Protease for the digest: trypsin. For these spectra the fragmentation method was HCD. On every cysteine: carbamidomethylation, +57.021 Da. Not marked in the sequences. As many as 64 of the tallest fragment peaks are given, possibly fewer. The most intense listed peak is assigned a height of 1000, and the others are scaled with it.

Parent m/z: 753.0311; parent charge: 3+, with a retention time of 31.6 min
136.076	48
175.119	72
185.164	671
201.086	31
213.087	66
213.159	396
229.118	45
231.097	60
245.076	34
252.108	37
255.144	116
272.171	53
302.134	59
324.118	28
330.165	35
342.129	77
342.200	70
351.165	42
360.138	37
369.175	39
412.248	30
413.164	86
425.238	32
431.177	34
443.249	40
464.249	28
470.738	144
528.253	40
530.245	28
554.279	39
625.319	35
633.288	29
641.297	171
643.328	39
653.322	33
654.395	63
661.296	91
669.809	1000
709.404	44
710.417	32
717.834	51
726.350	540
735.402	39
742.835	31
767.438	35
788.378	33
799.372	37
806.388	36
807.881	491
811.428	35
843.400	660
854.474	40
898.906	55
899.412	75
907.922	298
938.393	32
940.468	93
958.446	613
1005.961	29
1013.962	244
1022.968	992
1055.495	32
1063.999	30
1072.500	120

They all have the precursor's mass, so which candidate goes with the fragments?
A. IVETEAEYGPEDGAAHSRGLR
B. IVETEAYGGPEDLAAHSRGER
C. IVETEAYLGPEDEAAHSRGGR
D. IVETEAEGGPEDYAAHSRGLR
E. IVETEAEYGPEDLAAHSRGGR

(C)
How many b and y ions match? 11 for A, 13 for B, 20 for C, 11 for D and 12 for E.

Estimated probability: 99%
Peak annotations:
- 669.809: y13^2
- 1022.968: y19^2
- 185.164: a2
- 843.400: y16^2
- 958.446: y18^2
- 726.350: y14^2
- 807.881: y15^2
- 213.159: b2
- 907.922: y17^2
- 1013.962: y19-18^2
- 641.297: y12^2
- 470.738: y9^2
- 1072.500: y20^2
- 940.468: y9
- 661.296: y13-17^2
- 342.129: int(PED)
- 899.412: y17-17^2
- 175.119: y1
- 342.200: b3
- 213.087: int(ET-18)
- 231.097: int(ET)
- 302.134: int(TEA)
- 717.834: y14-17^2
- 136.076: immonium Y
- 229.118: int(VE)
- 443.249: b4
- 528.253: y10^2
- 554.279: b5-18
- 643.328: b6
- 360.138: int(ETE)
- 799.372: y15-17^2
- 806.388: b7
- 330.165: int(VET)
- 811.428: y8
- 625.319: b6-18
- 431.177: int(ETEA)
- 245.076: int(ED)
- 788.378: b7-18
- 425.238: b4-18
- 1055.495: y10
- 201.086: int(EA)
- 324.118: int(PED-18)